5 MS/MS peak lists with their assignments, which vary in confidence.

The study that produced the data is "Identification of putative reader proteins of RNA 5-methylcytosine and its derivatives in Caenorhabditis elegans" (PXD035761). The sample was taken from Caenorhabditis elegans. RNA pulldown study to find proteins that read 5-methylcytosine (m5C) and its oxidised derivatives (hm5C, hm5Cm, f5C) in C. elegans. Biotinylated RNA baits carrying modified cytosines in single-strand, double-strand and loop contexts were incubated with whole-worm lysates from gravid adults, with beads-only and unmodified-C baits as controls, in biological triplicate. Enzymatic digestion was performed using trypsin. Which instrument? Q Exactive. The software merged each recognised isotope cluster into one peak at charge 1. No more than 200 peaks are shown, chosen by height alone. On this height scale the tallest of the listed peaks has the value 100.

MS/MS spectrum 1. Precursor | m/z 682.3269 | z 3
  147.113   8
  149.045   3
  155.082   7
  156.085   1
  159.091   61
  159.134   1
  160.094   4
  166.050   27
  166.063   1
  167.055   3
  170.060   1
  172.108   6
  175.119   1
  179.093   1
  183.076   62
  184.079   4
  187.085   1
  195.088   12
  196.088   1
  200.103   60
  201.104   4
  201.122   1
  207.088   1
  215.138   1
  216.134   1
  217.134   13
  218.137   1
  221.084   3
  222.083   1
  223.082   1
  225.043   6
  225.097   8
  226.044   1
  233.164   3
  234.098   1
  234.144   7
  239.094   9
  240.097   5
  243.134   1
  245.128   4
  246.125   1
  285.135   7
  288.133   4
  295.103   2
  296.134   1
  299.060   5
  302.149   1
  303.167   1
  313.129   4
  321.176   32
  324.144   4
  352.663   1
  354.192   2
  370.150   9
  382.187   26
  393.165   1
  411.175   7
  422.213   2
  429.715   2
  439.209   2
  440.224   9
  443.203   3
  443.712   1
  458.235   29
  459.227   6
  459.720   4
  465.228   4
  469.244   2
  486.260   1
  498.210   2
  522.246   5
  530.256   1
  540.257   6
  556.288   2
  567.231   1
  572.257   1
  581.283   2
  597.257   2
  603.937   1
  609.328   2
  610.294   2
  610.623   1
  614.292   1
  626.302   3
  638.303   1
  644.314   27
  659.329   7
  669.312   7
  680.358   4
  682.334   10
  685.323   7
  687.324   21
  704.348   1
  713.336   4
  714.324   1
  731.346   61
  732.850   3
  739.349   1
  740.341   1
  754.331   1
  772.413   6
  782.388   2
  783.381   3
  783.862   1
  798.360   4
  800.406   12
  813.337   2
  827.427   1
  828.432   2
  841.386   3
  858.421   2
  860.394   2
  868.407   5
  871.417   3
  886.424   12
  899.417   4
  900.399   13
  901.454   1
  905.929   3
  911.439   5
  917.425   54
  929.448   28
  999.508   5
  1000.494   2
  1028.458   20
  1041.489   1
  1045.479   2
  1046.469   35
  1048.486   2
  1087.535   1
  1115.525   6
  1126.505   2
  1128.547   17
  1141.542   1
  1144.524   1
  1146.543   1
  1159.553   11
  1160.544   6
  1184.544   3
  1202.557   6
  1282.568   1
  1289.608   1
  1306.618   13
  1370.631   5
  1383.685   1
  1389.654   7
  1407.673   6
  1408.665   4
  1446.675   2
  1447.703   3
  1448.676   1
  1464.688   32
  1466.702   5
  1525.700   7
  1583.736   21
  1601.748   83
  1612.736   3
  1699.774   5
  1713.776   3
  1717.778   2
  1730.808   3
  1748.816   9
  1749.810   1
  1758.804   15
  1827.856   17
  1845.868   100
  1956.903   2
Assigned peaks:
y1 147.113
y2 234.144
y3 321.176
y4 458.235
y5 644.314
y6 731.346
y7 917.425
y8 1046.469
y9 1159.553
y10 1306.618
y11 1407.673
y12 1464.688
y12²⁺ 732.850
y13 1601.748
y14 1748.816
y15 1845.868
b2 200.103
b5 581.283
b6 638.303
b7 739.349
b8 886.424
b8²⁺ 443.712
b9 999.508
b10 1128.547
y2-H2O 216.134
y3-H2O 303.167
y4-H2O 440.224
y5-H2O 626.302
y6-H2O 713.336
y6-NH3 714.324
y7-H2O 899.417
y7-NH3 900.399
y8-H2O 1028.458
y9-H2O 1141.542
y11-H2O 1389.654
y12-H2O 1446.675
y13-H2O 1583.736
y14-H2O 1730.808
y15-H2O 1827.856
y16-NH3 1956.903
b2-NH3 183.076
b8-H2O 868.407
a2 172.108
a8 858.421
int. HG 195.088
int. HS-H2O 207.088
int. LE-CO 215.138
int. PF-CO 217.134
int. HS 225.097
int. LE 243.134
int. PF 245.128
int. FH 285.135
int. HGT 296.134
int. WH 324.144
int. PFH 382.187
int. SWH-H2O 393.165
int. SWH 411.175
int. PFHG 439.209
int. FHGT 443.203
int. SWHS 498.210
int. PFHGT 540.257
int. WSWH 597.257
int. PFHGTF 687.324
W immonium 159.091
W immonium iso1 160.094
b2-NH3 iso1 184.079
b2 iso1 201.104
int. PF-CO iso1 218.137
y11 iso1 1408.665
y14 iso1 1749.810
Peptide matches:
1. AQPFHGTFLEWSWHSSK 0.99
Neutral mass: 2043.959 Da | Order taken from the database: A1-Q2

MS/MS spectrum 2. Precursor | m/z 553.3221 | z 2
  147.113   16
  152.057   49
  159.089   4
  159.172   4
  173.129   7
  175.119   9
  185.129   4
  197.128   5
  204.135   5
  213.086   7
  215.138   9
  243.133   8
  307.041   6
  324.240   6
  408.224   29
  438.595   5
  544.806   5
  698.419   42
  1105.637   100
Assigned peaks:
y1 147.113
y2 204.135
y4 408.224
b6 698.419
prec-NH3²⁺ 544.806
prec 1105.637
Peptide matches:
1. RILSIDFGGK 0.90
Neutral mass: 1104.630 Da | Order taken from the database: R1-D6, F7-G8

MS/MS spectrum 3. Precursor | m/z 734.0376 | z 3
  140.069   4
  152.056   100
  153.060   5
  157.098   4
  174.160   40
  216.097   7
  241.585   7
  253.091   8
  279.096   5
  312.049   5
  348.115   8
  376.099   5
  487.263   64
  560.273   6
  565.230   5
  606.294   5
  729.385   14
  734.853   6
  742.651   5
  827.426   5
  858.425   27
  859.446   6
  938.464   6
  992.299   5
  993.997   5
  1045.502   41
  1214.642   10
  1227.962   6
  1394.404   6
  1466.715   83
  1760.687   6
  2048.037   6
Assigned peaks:
y4 487.263
y6 729.385
y7 858.425
b2 216.097
b9 1045.502
y13-NH3 1466.715
b11-H2O²⁺ 606.294
Peptide matches:
1. SQTFRPVDNPSLEELPTNR 0.90
Neutral mass: 2199.091 Da | Order taken from the database: S1-Q2, T3-N9, P10-L12, E14-L15, P16-R19

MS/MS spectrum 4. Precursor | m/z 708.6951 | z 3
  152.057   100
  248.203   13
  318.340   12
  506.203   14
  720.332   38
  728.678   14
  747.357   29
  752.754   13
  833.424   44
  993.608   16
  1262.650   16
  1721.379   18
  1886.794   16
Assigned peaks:
y4 506.203
y6 720.332
y7 833.424
Peptide matches:
1. SSGYLDILGTANVITLDDEK 0.60
Neutral mass: 2123.063 Da

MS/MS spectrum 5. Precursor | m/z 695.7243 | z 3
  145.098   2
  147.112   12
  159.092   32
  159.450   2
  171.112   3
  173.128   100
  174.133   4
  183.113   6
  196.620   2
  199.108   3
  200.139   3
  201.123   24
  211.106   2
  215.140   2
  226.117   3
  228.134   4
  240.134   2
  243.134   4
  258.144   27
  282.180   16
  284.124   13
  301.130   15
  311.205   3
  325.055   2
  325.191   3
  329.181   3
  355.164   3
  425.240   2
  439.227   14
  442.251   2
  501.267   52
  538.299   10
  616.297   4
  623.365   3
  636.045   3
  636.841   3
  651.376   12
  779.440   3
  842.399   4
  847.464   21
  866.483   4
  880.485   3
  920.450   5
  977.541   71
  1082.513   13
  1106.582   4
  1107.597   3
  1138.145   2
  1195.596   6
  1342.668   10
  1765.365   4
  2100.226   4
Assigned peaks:
y3 439.227
y4 538.299
y5 651.376
y6 779.440
y7 880.485
y8 977.541
y9 1106.582
b2 201.123
b9 866.483
y11-H2O²⁺ 636.841
b2-H2O 183.113
b3-H2O 282.180
b6-H2O 623.365
a2 173.128
int. PT-CO 171.112
int. PT 199.108
int. LE-CO 215.140
int. GPA 226.117
int. LE 243.134
a2 iso1 174.133
Peptide matches:
1. VTVLEVGPAIEPTQLVYTR 0.99
Neutral mass: 2084.151 Da | Order taken from the database: V1-T2, V3-A9, Y17-R19